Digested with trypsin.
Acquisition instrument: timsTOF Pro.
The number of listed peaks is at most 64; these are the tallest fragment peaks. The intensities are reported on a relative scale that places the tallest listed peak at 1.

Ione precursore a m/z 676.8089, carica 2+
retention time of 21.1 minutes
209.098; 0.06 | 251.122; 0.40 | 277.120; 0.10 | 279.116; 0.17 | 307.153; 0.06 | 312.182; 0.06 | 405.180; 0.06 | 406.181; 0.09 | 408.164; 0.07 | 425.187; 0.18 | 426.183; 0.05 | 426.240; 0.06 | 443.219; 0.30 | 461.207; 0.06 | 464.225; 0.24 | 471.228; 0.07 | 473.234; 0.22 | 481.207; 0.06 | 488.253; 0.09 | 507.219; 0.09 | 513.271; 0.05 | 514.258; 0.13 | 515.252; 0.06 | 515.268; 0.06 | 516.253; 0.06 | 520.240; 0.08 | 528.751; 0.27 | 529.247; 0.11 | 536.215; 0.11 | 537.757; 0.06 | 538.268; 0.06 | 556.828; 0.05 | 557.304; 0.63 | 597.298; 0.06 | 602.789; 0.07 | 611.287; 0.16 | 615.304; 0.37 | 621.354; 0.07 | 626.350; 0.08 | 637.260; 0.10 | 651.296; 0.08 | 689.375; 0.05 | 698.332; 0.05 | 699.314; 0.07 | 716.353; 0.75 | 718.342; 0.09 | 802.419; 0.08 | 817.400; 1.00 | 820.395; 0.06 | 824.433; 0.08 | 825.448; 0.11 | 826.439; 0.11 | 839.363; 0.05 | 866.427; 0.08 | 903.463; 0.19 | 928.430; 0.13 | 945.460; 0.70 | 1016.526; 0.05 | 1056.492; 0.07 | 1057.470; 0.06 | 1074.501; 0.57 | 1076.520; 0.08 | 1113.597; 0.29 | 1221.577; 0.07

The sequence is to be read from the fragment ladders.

Precursor m/z 676.8089, charge 2+, neutral mass 1351.603 Da.

Beginning at water plus a proton (19.018), read the y ions from the C-terminus:
y ion 443.219: +424.201 = a stretch of undetermined residues
y ion 514.258: +71.039 = A
y ion 615.304: +101.046 = T
y ion 716.353: +101.049 = T
y ion 817.400: +101.047 = T
y ion 945.460: +128.060 = Q
y ion 1074.501: +129.041 = E
y ion 1221.577: +147.076 = F
Remainder from the last y ion to MH+: 131.03 = M

Here is the b series, read from the N-terminus and starting from a proton (1.007):
b2 279.116: +278.109 = maybe D + Y, or F + M; order not shown
b3 408.164: +129.048 = E
b4 536.215: +128.051 = Q
b5 637.260: +101.045 = T
b7 839.363: +202.103 = perhaps T + T

Reading, N- to C-terminus: MFEQTTTA{424.201} (unresolved stretches are given as masses).

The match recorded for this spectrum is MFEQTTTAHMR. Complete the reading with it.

HMR weighs 424.201, for the gap of 424.201.
Its calculated mass is 1351.601 Da, and the precursor gives 1351.603.

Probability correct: 0.99
Peak annotations:
251.122 a2+
277.120 FE internal
279.116 b2+
405.180 FEQ internal
408.164 b3+
443.219 y3+
464.225 y8-H2O++
473.234 y8++
514.258 y4+
528.751 y9-H2O++
529.247 y9-NH3++
536.215 b4+
537.757 y9++
597.298 y5-H2O+
611.287 y10++
615.304 y5+
637.260 b5+
716.353 y6+
817.400 y7+
839.363 b7+
928.430 y8-NH3+
945.460 y8+
1056.492 y9-H2O+
1057.470 y9-NH3+
1074.501 y9+
1221.577 y10+